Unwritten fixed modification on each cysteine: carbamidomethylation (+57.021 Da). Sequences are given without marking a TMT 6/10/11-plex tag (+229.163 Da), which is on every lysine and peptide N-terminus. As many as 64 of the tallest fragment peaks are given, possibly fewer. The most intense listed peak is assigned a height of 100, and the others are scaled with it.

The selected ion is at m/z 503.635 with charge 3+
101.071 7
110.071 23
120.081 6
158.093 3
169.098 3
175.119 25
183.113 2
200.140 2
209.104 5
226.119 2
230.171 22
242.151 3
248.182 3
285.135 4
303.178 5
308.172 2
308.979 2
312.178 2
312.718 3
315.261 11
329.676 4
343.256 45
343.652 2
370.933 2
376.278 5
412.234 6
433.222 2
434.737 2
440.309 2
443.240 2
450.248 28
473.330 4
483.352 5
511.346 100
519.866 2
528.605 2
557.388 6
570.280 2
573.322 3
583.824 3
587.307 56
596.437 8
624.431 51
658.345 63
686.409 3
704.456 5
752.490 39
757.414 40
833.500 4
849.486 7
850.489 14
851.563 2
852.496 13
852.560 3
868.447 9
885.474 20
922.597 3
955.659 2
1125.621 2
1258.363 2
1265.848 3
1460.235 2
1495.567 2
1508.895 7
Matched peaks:
* 175.119 = y(1)
* 303.178 = y(2)
* 450.248 = y(3)
* 587.307 = y(4)
* 658.345 = y(5)
* 329.676 = y(5)^2
* 757.414 = y(6)
* 885.474 = y(7)
* 443.240 = y(7)^2
* 583.824 = y(10)^2
* 343.256 = b(1)
* 440.309 = b(2)
* 511.346 = b(3)
* 624.431 = b(4)
* 752.490 = b(5)
* 851.563 = b(6)
* 922.597 = b(7)
* 158.093 = y(1)-NH3
* 433.222 = y(3)-NH3
* 570.280 = y(4)-NH3
* 868.447 = y(7)-NH3
* 315.261 = a(1)
* 483.352 = a(3)
* 596.437 = a(4)
* 1508.895 = p
* 169.098 = internal PA
* 209.104 = internal AH
* 242.151 = internal LQ
* 285.135 = internal HF
* 308.172 = internal VAH
* 101.071 = imm. Q
* 110.071 = imm. H
* 120.081 = imm. F
* 230.171 = whole tag
Plausible peptides:
  IPALQVAHFQR (0.99)
Theoretical neutral mass: 1507.8826 Da
Share of listed intensity explained: 85%
Specificity: one end was not made by the enzyme
Order not fixed by the main ion series: none

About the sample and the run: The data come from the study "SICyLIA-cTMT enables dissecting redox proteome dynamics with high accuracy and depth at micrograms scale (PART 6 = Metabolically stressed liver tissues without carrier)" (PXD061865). Species sampled: Mus musculus. This study develops SICyLIA-TMT, which labels reduced and reversibly oxidized cysteines with light and heavy iodoacetamide and multiplexes samples with TMT, to quantify cysteine oxidation and protein levels together. This part measures liver tissue from leptin-deficient obese ob/ob mice and lean wild-type mice without a carrier channel, with all samples mixed in one TMT set. The sample: strain: C57BL/6J background; material: liver; tmt channels: wild type and ob/ob mouse livers. The enzyme used for digestion was trypsin. MS used: Orbitrap Fusion Lumos. Multiply charged fragments may be listed at their singly charged m/z, since the data were charge-deconvoluted.